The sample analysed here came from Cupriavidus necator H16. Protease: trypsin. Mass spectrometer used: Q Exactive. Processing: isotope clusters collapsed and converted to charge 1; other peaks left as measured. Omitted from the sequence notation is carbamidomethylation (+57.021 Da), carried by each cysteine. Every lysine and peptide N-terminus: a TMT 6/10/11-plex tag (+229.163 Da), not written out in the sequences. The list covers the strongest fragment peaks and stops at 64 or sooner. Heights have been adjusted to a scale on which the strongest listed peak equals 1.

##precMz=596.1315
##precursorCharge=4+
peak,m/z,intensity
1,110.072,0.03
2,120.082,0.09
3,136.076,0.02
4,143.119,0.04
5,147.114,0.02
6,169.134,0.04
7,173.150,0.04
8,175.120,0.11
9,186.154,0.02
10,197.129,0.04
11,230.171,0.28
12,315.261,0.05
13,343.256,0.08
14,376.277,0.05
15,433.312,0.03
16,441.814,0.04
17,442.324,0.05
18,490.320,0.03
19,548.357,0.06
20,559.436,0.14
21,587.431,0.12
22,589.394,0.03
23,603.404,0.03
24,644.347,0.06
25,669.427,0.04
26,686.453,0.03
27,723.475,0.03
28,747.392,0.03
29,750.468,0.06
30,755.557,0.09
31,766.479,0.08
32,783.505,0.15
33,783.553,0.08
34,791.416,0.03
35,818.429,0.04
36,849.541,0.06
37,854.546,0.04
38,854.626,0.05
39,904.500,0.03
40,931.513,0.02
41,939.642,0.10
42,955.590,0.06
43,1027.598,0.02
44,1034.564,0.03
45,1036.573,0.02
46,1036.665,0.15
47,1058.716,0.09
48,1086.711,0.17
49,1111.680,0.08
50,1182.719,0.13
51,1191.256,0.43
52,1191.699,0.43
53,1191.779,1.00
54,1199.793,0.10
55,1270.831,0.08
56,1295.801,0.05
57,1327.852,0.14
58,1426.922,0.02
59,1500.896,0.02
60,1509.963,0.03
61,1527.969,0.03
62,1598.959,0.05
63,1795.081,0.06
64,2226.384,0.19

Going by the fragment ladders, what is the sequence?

Since the precursor at m/z 596.1315 has charge 4+, its neutral mass is 2380.497 Da.

y series from the C-terminal end, starting value H2O + H+ (19.018):
y1 175.120: +156.102 = R
y3 589.394: +414.274 = a gap consistent with G + K(+229.16)
y4 686.453: +97.059 = P
y5 783.505: +97.052 = P
y6 854.546: +71.041 = A
y7 955.590: +101.044 = T
y? 1111.680: +156.090 = a gap consistent with R, or G + V
y? 1182.719: +71.039 = A
y? 1295.801: +113.082 = L/I
y? 1598.959: +303.158 = a gap consistent with F + R
y? 1795.081: +196.122 = a gap consistent with P + V
The gap from the last y ion to the whole peptide (MH+) is 586.42, which corresponds to K(+229.16) with the terminal +229.16

The b series goes from the N-terminus, and its starting value is a proton (1.007):
b1 587.431: +586.424 = K(+229.16) with the terminal +229.16
b3 783.553: +196.122 = a gap consistent with P + V
b? 939.642: +156.089 = a gap consistent with R, or G + V
b? 1086.711: +147.069 = F
b? 1199.793: +113.082 = L/I
b? 1270.831: +71.038 = A
b? 1327.852: +57.021 = G
b? 1426.922: +99.070 = V
b? 1527.969: +101.047 = T

Sequence with mass gaps: K[196.122][156.089]FLAGVTAPP[414.274]R. I and L are not distinguished.

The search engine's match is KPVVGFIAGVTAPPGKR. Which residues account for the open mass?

- PV: calculated 196.121, observed 196.122
- VG: calculated 156.090, observed 156.089
- GK[+229.1629]: calculated 414.279, observed 414.274
Calculated mass 2380.493 Da; observed 2380.497 Da.

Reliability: 99%
Fragment annotation:
* 175.120 = y1 +R
* 589.394 = y3 +GK
* 686.453 = y4 +P
* 783.505 = y5 +P
* 854.546 = y6 +A
* 955.590 = y7 +T
* 1111.680 = y9 +GV
* 1182.719 = y10 +A
* 1295.801 = y11 +I
* 1598.959 = y14 +VGF
* 1795.081 = y16 +PV
* 587.431 = b1 +K
* 783.553 = b3 +PV
* 441.814 = b4 2+ +V
* 939.642 = b5 +G
* 1086.711 = b6 +F
* 1199.793 = b7 +I
* 1270.831 = b8 +A
* 1327.852 = b9 +G
* 1426.922 = b10 +V
* 1527.969 = b11 +T
* 669.427 = y4-NH3
* 766.479 = y5-NH3
* 1509.963 = b11-H2O
* 559.436 = a1
* 755.557 = a3
* 1058.716 = a6
* 1191.256 = parent 2+
* 120.082 = F immonium
* 230.171 = whole tag